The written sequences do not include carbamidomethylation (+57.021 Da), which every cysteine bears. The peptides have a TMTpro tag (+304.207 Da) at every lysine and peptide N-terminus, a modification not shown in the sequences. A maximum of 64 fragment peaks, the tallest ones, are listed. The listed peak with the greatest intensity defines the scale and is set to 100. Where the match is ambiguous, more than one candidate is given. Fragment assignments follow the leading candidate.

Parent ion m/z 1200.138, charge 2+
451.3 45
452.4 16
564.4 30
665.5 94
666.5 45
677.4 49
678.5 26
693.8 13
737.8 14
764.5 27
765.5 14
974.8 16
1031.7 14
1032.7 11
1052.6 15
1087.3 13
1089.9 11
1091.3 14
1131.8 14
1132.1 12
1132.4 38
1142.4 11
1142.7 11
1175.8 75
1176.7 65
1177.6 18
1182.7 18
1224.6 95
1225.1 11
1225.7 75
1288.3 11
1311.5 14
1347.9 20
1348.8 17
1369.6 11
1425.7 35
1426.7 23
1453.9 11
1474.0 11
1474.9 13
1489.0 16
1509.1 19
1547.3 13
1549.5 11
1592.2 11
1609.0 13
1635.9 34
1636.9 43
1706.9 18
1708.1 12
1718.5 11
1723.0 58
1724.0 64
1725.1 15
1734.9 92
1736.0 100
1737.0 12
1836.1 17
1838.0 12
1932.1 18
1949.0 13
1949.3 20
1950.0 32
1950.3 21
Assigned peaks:
ion	m/z
y1	451.3
y1 M+1	452.4
y2	564.4
y3	665.5
y3 M+1	666.5
b4	677.4
b4 M+1	678.5
y4 or b5	764.5
y6	974.8
y7	1031.7
y7 M+1	1032.7
b7	1052.6
y9	1175.8
y9 M+1	1176.7
b9	1224.6
b10	1311.5
y11	1347.9
y11 M+1	1348.8
b12	1425.7
b12 M+1	1426.7
y13	1635.9
a15	1706.9
y14	1723.0
y14 M+1	1724.0
b15	1734.9
b15 M+1	1736.0
b16	1836.1
y15	1838.0
b17	1949.0
Peptide call: GTVDSCQGDSGGPLVTLK (0.99)
Chemical formula: C89[13C]14H173N23[15N]4O35S | Explained intensity: 65% | Backbone bonds with an ion: 11 of 17 | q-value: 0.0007 | Measured neutral mass: 2398.261 Da | Order taken from the database: G1-V3, C6-Q7, G8-D9, P13-V15

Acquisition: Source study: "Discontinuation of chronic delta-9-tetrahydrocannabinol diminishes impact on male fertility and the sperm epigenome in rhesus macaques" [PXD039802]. Species sampled: Macaca mulatta. Seminal fluid proteins digested on S-Trap micro with trypsin, labelled with TMTpro 18-plex in two plexes with pooled references; 2D reversed-phase fractionation (20 fractions), 140-min LC, Orbitrap Fusion SPS-MS3. Recorded for this sample: run type: fraction series; material: seminal fluid; mixed conditions: pre-THC, moderate THC, heavy THC and post-discontinuation samples plus pooled reference. The digesting enzyme was trypsin. MS/MS acquired on Orbitrap Fusion. The fragment scans are low resolution (about ±0.5 m/z).